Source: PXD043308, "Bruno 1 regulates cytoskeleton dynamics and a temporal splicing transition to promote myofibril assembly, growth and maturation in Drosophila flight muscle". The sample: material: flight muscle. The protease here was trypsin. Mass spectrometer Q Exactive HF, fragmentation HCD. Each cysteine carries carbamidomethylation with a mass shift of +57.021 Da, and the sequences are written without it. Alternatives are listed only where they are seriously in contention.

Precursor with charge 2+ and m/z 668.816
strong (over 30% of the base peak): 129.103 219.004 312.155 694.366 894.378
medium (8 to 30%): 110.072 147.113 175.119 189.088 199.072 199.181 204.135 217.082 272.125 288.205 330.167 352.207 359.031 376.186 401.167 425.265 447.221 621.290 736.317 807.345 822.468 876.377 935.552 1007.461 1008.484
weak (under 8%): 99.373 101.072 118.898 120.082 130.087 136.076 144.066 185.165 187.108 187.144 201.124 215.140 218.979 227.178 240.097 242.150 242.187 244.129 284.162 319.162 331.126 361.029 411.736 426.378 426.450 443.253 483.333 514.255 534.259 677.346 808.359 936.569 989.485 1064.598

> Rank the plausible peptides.
DTLISADSSAGDGK (prob. 99%)

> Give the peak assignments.
147.113: y1; 204.135: y2; 319.162: y3; 376.186: y4; 447.221: y5; 534.259: y6; 621.290: y7; 736.317: y8; 807.345: y9; 894.378: y10; 1007.461: y11; 217.082: b2; 330.167: b3; 443.253: b4; 129.103: y1-H2O; 130.087: y1-NH3; 187.108: y2-NH3; 876.377: y10-H2O; 199.072: b2-H2O; 312.155: b3-H2O; 189.088: a2; 187.144: internal TL-CO; 199.181: internal LI-CO; 201.124: internal IS; 215.140: internal TL; 227.178: internal LI; 331.126: internal SAGD